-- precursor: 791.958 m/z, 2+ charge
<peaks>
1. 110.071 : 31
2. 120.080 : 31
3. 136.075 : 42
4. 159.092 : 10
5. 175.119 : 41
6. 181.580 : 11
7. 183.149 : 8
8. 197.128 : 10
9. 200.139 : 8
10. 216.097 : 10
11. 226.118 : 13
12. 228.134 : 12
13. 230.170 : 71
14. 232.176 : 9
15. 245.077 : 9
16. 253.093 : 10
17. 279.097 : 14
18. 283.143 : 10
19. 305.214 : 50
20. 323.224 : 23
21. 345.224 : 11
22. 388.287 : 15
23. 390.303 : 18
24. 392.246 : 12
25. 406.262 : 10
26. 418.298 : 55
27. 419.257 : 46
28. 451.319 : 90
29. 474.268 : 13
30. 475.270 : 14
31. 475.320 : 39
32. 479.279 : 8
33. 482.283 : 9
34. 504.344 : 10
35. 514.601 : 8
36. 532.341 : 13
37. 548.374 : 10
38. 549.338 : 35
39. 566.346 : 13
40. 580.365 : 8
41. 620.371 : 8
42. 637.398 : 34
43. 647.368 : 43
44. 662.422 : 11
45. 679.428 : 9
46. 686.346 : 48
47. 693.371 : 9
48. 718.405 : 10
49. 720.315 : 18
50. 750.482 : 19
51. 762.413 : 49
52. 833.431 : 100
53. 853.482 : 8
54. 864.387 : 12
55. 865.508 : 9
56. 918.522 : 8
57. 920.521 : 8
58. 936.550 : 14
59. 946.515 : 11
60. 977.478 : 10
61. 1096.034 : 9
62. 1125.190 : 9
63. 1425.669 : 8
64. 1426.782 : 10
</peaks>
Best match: [+304.2071]-NLDADIWK[+304.2071]
Confidence: almost certain, 99%
Modifications: a TMTpro tag on the N-terminus and a TMTpro tag on K8; Calculated mass: 1581.9012 Da; Explained intensity: 36%; Backbone bonds with an ion: 7 of 7; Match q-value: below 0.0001; From protein: E3 ubiquitin-protein ligase UBR4 (Ubr4, A2AN08); Position in protein: 4701-4708; Taxon: Mus musculus
Peaks accounted for:
159.092	imm W
305.214	cleaved tag
419.257	b1
451.319	y1
504.344	a2
532.341	b2
620.371	y2-17
637.398	y2
647.368	b3
718.405	b4
750.482	y3
833.431	b5
865.508	y4
918.522	a6
936.550	y5
946.515	b6

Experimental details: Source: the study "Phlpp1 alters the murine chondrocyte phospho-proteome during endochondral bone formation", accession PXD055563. Organism(s): Mus musculus. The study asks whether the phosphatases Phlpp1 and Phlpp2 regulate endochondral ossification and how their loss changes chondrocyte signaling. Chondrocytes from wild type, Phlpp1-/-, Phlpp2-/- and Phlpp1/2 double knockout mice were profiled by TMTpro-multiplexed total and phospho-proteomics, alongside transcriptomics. The sample: material: chondrocytes; extract: total protein (unenriched); fraction: 05. Proteolysis was carried out with trypsin. Spectrometer: Orbitrap Fusion Lumos.